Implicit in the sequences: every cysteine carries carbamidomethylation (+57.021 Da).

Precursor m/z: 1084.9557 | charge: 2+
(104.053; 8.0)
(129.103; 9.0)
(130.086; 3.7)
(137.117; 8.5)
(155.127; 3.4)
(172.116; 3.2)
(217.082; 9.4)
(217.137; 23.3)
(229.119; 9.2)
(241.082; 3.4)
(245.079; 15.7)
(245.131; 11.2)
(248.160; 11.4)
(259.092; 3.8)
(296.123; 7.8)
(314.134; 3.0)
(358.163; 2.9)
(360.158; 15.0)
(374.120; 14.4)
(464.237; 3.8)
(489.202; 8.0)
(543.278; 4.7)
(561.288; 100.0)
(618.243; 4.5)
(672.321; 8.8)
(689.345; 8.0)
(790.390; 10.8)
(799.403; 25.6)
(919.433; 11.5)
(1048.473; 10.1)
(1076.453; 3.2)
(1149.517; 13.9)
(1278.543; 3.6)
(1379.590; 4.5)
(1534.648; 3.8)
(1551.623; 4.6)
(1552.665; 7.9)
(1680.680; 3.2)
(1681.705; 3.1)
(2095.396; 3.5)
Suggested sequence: MLDEEGDTQ[Deamidated]TEETQPSETK, probable
Modified residues: deamidation on Q9
Molecular formula: C86H137N21O42S
Cleavages seen: 12 of 18
Species: Homo sapiens
Observed mass: 2167.897 Da
Fragment ions:
y_5+: 561.288
a_2+: 217.137
b_3+: 360.158
internal DEE: 374.120
y_10+: 1149.517
y_8+: 919.433
y_2+: 248.160
b_2+: 245.131
y_7+: 790.390
y_9+: 1048.473
internal DT: 217.082
internal LD: 229.119
y_1-H2O+: 129.103
y_6-NH3+: 672.321
immonium M: 104.053
b_4+: 489.202
y_6+: 689.345
internal PSE-H2O: 296.123
y_5-H2O+: 543.278
b_5+: 618.243
y_14-NH3+: 1534.648
internal EE: 259.092
y_4+: 464.237
y_1-NH3+: 130.086
internal EE-H2O: 241.082
y_15+: 1680.680
p-NH3++: 1076.453
internal PSE: 314.134
internal LDE: 358.163

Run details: This sample is of Homo sapiens origin. Sample conditions: material: formalin-fixed paraffin-embedded tumor tissue; clinical group: diffuse large B-cell lymphoma; mixed: patient tumor and super-SILAC cell line standard; extract: tryptic peptides, strong anion exchange fractionation. The fragmentation method was HCD.